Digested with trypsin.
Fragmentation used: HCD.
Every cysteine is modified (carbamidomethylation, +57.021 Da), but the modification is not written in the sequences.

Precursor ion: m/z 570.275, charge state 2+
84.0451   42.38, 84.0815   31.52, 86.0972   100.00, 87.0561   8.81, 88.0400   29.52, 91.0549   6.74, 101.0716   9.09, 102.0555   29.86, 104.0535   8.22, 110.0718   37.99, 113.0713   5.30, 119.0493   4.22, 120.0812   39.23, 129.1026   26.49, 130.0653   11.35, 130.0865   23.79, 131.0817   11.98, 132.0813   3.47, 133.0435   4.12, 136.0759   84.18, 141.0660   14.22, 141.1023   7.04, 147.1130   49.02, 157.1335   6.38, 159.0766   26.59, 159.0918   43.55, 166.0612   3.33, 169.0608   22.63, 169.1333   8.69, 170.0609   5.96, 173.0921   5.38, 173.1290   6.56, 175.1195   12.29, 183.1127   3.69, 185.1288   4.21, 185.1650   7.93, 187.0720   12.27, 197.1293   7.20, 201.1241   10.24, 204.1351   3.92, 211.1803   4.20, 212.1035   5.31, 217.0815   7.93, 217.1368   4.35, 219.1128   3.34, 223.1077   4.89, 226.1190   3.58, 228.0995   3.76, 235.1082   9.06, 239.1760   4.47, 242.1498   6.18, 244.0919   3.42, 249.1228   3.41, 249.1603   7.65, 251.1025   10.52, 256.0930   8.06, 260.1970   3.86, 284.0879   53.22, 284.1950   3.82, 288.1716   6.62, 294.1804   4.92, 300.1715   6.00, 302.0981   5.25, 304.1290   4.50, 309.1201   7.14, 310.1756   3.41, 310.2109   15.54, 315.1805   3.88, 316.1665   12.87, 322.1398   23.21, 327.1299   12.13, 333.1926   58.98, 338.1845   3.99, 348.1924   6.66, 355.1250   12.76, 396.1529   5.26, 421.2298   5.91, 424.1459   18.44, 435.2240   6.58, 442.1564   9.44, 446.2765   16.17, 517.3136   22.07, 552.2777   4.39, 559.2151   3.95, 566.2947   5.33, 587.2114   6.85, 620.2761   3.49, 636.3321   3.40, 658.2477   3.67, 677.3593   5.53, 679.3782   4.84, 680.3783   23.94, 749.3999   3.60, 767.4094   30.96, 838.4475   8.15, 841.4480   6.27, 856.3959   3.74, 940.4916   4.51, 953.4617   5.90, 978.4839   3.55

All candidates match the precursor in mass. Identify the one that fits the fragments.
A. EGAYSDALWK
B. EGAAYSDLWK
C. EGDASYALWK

Answer: C, EGDASYALWK. Matching b and y ions: 6 for A, 5 for B and 9 for C.

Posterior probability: 99%
What each peak is: y1 at 147.1130, y2 at 333.1926, y3 at 446.2765, y4 at 517.3136, y5 at 680.3783, y6 at 767.4094, y7 at 838.4475, b2 at 187.0720, b3 at 302.0981, y1-H2O at 129.1026, y1-NH3 at 130.0865, y2-H2O at 315.1805, y2-NH3 at 316.1665, y6-H2O at 749.3999, b2-H2O at 169.0608, b3-H2O at 284.0879, b4-H2O at 355.1250, b5-H2O at 442.1564, a1 at 102.0555, a2 at 159.0766, int. AL-CO at 157.1335, int. AL at 185.1288, int. SY-CO at 223.1077, int. YA at 235.1082, int. GDA at 244.0919, int. SY at 251.1025, int. LW at 300.1715, int. ASY-H2O at 304.1290, int. ASY at 322.1398, int. YAL at 348.1924, int. SYAL at 435.2240, Imm-E-H2O at 84.0451, Imm-K-NH3 at 84.0815, Imm-L/I at 86.0972, Imm-D at 88.0400, Imm-Y at 136.0759, Imm-W at 159.0918